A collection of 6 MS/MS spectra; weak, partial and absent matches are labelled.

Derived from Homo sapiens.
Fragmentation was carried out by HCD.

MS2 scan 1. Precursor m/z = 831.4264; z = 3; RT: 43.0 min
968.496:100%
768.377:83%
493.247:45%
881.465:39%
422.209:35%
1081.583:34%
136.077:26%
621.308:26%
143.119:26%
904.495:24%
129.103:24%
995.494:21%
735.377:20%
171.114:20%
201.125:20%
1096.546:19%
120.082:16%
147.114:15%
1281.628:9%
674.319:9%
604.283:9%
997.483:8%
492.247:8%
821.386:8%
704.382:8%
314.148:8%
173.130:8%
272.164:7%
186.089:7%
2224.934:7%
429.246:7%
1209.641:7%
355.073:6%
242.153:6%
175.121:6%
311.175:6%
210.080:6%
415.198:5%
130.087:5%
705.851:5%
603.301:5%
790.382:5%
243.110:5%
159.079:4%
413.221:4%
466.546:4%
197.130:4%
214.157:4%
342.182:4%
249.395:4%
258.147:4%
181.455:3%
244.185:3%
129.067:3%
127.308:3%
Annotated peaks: 147.114 -> y1 | 311.175 -> y5++ | 201.125 -> b2 | 258.147 -> b3 | 129.103 -> y1-H2O | 130.087 -> y1-NH3 | 674.319 -> b6-H2O | 173.130 -> a2 | 120.082 -> immonium F | 136.077 -> immonium Y
Peptide: VTGYRDPYTEQTISLFQAM(+15.99)KK - 0.60; alternatively something unlisted - 0.40

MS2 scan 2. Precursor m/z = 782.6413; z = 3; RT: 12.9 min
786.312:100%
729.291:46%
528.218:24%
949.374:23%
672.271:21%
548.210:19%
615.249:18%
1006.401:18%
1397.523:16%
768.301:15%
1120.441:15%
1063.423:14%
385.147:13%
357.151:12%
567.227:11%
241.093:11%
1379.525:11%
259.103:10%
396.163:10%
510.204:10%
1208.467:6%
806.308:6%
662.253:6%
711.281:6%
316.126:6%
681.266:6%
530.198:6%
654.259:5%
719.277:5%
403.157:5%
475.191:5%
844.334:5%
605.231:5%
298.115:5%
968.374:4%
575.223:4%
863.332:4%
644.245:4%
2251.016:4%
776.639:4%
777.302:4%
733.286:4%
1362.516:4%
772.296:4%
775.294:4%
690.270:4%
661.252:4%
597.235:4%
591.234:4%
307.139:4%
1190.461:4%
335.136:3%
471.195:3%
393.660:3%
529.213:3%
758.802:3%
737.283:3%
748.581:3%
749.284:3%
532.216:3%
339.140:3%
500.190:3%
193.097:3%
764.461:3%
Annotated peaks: 357.151 -> y4 | 471.195 -> y6 | 528.218 -> y7 | 615.249 -> y8 | 672.271 -> y9 | 729.291 -> y10 | 786.312 -> y11 | 393.660 -> y11++ | 949.374 -> y12 | 475.191 -> y12++ | 1006.401 -> y13 | 1063.423 -> y14 | 532.216 -> y14++ | 1120.441 -> y15 | 733.286 -> y20++ | 259.103 -> b4 | 316.126 -> b5 | 403.157 -> b6 | 737.283 -> b10 | 968.374 -> b13 | 1397.523 -> b20 | 339.140 -> y4-H2O | 396.163 -> y5-H2O | 510.204 -> y7-H2O | 597.235 -> y8-H2O | 654.259 -> y9-H2O | 711.281 -> y10-H2O | 768.301 -> y11-H2O | 241.093 -> b4-H2O | 298.115 -> b5-H2O | 385.147 -> b6-H2O | 548.210 -> b7-H2O | 605.231 -> b8-H2O | 662.253 -> b9-H2O | 719.277 -> b10-H2O | 806.308 -> b11-H2O | 863.332 -> b12-H2O | 1208.467 -> b17-H2O | 1379.525 -> b20-H2O | 776.639 -> precursor-H2O+++ | 335.136 -> int YGGG
Peptide: GGSGGSYGGGSGSGGGSGGGYGGGSGGGHSGG - 0.99

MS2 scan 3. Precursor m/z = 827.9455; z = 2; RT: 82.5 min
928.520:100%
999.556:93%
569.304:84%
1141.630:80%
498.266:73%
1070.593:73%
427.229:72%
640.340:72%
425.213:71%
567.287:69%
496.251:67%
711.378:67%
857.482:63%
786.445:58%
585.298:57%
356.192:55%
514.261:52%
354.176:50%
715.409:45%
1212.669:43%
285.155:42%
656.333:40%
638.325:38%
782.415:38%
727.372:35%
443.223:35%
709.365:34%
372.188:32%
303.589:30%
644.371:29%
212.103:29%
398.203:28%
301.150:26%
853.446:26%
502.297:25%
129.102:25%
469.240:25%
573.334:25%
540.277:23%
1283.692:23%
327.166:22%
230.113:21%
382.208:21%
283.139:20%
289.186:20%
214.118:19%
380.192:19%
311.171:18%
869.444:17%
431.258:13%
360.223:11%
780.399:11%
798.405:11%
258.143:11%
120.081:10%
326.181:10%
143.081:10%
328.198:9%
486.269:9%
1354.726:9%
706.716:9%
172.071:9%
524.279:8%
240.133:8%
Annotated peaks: 502.297 -> y4 | 573.334 -> y5 | 644.371 -> y6 | 715.409 -> y7 | 786.445 -> y8 | 857.482 -> y9 | 928.520 -> y10 | 999.556 -> y11 | 1070.593 -> y12 | 1141.630 -> y13 | 1212.669 -> y14 | 1283.692 -> y15 | 1354.726 -> y16 | 143.081 -> b1 | 230.113 -> b2 | 301.150 -> b3 | 372.188 -> b4 | 443.223 -> b5 | 514.261 -> b6 | 585.298 -> b7 | 656.333 -> b8 | 727.372 -> b9 | 798.405 -> b10 | 869.444 -> b11 | 129.102 -> y1-H2O | 328.198 -> y3-H2O | 212.103 -> b2-H2O | 283.139 -> b3-H2O | 354.176 -> b4-H2O | 425.213 -> b5-H2O | 496.251 -> b6-H2O | 567.287 -> b7-H2O | 638.325 -> b8-H2O | 709.365 -> b9-H2O | 780.399 -> b10-H2O | 214.118 -> int AAA | 285.155 -> int AAAA
Peptide: (+43.01)-VSAAAAAAAAAAAAARQAK - 0.90

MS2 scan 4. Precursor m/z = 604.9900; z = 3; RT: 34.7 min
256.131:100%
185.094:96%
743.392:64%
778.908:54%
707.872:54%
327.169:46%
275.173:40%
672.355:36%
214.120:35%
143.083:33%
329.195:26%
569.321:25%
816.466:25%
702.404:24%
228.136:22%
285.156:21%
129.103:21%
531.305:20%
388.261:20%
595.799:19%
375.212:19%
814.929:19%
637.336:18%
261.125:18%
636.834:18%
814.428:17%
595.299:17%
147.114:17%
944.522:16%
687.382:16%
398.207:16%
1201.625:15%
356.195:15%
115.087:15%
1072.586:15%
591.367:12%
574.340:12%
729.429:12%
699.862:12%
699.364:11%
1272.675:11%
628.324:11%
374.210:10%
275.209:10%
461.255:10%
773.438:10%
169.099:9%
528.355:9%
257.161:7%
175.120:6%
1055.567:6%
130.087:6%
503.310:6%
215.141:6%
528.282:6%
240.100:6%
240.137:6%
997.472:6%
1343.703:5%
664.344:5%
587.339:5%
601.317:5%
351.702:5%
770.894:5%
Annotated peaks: 175.120 -> y1 | 185.094 -> b2 | 256.131 -> b3 | 327.169 -> b4 | 398.207 -> b5 | 257.161 -> y2-NH3 | 228.136 -> a3 | 214.120 -> int AAA | 285.156 -> int AAAA
Peptide: (+42.01)-AAAAAAAAEEKREEKVR - 0.90

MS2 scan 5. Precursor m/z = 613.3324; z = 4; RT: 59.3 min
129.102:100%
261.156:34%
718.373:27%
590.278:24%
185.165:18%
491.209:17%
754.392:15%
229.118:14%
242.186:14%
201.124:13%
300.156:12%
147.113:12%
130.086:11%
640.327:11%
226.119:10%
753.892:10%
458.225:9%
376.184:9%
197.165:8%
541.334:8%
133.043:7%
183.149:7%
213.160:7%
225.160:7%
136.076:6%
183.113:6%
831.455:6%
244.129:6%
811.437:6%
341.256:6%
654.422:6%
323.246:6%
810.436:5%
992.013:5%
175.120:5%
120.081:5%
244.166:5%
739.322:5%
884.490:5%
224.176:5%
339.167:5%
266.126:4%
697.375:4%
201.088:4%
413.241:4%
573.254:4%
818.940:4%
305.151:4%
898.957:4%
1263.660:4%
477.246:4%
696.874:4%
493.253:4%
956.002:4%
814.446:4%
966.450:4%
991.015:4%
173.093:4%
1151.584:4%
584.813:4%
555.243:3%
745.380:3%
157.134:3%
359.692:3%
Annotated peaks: 147.113 -> y1 | 261.156 -> y2 | 376.184 -> y3 | 491.209 -> y4 | 590.278 -> y5 | 718.373 -> y6 | 359.692 -> y6++ | 831.455 -> y7 | 818.940 -> y14++ | 898.957 -> y15++ | 991.015 -> y17++ | 242.186 -> b2 | 341.256 -> b3 | 541.334 -> b5 | 654.422 -> b6 | 814.446 -> b7 | 1151.584 -> b10 | 640.327 -> b11++ | 696.874 -> b12++ | 753.892 -> b13++ | 810.436 -> b14++ | 129.102 -> y1-H2O | 130.086 -> y1-NH3 | 244.129 -> y2-NH3 | 573.254 -> y5-NH3 | 224.176 -> b2-H2O | 225.160 -> b2-NH3 | 323.246 -> b3-H2O | 745.380 -> b13-NH3++ | 173.093 -> int EA-CO | 185.165 -> int LV-CO | 201.088 -> int EA | 201.124 -> int VE-CO | 213.160 -> int LV | 229.118 -> int VE | 266.126 -> int HQ | 300.156 -> int VEA | 413.241 -> int LVEA | 458.225 -> int KVDD | 493.253 -> int HQIN | 133.043 -> immonium C(cam) | 697.375 -> b12++ iso1 | 754.392 -> b13++ iso1
Peptide: KLVEALC(+57.02)AEHQINLIKVDDNK - 0.99

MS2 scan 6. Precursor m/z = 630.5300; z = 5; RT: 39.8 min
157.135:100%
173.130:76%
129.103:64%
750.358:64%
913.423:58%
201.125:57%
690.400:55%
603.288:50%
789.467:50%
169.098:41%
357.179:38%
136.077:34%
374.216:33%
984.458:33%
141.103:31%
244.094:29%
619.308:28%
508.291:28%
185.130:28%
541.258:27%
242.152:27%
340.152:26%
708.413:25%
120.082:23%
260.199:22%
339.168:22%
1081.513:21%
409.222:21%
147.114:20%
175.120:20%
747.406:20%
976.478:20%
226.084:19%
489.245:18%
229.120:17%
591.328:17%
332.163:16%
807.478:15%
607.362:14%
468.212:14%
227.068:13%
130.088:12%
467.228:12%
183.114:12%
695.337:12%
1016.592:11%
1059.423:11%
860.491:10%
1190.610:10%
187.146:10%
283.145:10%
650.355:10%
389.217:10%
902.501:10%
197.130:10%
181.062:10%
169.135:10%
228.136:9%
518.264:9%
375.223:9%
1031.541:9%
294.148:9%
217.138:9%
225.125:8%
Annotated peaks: 175.120 -> y1 | 374.216 -> y3 | 489.245 -> y4 | 603.288 -> y5 | 750.358 -> y6 | 913.423 -> y7 | 984.458 -> y8 | 1081.513 -> y9 | 541.258 -> y9++ | 332.163 -> int PAY | 409.222 -> int VTHA | 120.082 -> immonium F | 136.077 -> immonium Y
Peptide: (+42.01)-KETAEAYLGKKVTHAVVTVPAYFNDAQR - 0.90